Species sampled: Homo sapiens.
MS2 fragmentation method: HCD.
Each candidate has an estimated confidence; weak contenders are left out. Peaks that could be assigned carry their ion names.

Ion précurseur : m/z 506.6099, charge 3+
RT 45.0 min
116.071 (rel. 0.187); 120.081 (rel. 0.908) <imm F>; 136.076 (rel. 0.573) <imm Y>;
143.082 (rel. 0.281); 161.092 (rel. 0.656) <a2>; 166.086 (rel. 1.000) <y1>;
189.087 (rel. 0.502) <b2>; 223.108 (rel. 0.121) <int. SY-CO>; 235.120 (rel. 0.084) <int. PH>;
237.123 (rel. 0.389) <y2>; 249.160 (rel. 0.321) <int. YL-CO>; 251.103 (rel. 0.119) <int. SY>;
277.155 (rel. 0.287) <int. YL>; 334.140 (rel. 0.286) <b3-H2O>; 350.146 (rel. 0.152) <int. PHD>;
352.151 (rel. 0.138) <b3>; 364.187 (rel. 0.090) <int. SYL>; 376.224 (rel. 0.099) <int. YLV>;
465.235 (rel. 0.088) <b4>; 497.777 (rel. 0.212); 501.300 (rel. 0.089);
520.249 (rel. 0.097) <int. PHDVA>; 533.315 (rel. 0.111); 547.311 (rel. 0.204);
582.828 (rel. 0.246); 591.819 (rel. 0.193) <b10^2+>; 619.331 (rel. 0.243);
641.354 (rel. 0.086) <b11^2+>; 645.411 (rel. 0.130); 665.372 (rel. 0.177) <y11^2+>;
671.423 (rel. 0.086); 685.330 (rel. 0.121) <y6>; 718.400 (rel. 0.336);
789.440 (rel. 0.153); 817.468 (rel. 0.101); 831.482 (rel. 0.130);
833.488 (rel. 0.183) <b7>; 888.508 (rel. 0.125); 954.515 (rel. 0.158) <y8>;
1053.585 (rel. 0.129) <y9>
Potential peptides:
1. TSYLVLRPHDVAF | very strong
Elemental formula: C71H108N18O19; Theoretical neutral mass: 1516.8038 Da; Error: +2.7 ppm; Observed mass: 1516.808 Da; Stretches of unproven order: T1-S2, L6-R7, P8-D10